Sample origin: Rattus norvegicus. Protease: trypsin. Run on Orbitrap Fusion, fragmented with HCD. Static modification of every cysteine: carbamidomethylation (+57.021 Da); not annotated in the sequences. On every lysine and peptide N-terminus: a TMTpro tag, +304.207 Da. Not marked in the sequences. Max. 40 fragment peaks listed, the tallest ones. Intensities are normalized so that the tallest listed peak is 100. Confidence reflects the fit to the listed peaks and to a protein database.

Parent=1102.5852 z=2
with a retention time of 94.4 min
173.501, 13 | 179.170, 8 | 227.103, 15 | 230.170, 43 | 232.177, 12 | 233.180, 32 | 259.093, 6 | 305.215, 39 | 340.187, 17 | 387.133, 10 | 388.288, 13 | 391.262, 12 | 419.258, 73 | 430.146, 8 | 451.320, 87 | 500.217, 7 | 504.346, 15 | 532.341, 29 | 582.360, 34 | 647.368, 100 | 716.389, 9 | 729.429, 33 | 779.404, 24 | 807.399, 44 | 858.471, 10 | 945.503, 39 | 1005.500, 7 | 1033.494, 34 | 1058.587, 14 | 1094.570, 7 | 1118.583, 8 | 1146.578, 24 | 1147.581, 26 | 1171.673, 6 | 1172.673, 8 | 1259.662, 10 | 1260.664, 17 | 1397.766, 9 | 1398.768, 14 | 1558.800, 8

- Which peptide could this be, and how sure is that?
  NLDCPELISEFMK, probability 99%

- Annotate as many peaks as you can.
  227.103 int(PE), 305.215 tag ion, 340.187 int(PEL), 387.133 int(CPE), 391.262 a1, 419.258 b1, 451.320 y1, 500.217 int(CPEL), 504.346 a2, 532.341 b2, 582.360 y2, 647.368 b3, 729.429 y3, 779.404 y10++, 807.399 b4, 858.471 y4, 945.503 y5, 1005.500 a6, 1033.494 b6, 1058.587 y6, 1118.583 a7, 1146.578 b7, 1147.581 b7 isotope, 1171.673 y7, 1172.673 y7 isotope, 1259.662 b8, 1397.766 y9, 1398.768 y9 isotope

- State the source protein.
  Cbx5 protein (Cbx5, B2RYU7), residues 56 to 68.

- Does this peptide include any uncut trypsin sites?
  Missed cleavages: none.